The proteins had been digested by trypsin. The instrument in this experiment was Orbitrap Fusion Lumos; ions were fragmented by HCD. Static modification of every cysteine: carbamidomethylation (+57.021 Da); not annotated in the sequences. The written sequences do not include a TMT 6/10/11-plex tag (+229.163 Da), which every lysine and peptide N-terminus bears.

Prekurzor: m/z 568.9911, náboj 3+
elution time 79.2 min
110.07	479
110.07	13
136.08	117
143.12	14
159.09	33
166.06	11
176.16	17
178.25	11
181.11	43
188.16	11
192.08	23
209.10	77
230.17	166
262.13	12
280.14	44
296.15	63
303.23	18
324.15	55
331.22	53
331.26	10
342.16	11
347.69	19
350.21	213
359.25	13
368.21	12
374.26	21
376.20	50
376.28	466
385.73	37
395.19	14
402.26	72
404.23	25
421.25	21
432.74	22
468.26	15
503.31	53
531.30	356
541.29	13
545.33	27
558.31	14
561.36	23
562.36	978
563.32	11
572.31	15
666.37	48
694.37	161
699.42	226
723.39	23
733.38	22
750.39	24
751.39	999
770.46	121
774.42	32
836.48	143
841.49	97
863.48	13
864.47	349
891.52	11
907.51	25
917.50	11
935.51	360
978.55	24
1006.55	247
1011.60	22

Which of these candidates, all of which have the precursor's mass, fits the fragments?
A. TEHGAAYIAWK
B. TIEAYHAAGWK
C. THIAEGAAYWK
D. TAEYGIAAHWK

D

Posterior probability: 0.99
Interpreted peaks: 110.07 [immonium H], 136.08 [immonium Y], 159.09 [immonium W], 181.11 [int AH-CO], 209.10 [int AH], 230.17 [intact tag], 280.14 [int AAH], 296.15 [int HW-CO], 303.23 [a1], 324.15 [int HW], 331.22 [b1], 350.21 [y3^2], 359.25 [y1-NH3], 374.26 [a2], 376.28 [y1], 385.73 [y4^2], 395.19 [int AHW], 402.26 [b2], 421.25 [y5^2], 503.31 [a3], 531.30 [b3], 545.33 [y2-NH3], 562.36 [y2], 572.31 [b9^2], 666.37 [a4], 694.37 [b4], 699.42 [y3], 723.39 [a5], 733.38 [b5-H2O], 751.39 [b5], 770.46 [y4], 836.48 [a6], 841.49 [y5], 864.47 [b6], 907.51 [a7], 917.50 [b7-H2O], 935.51 [b7], 978.55 [a8], 1006.55 [b8], 1011.60 [y7]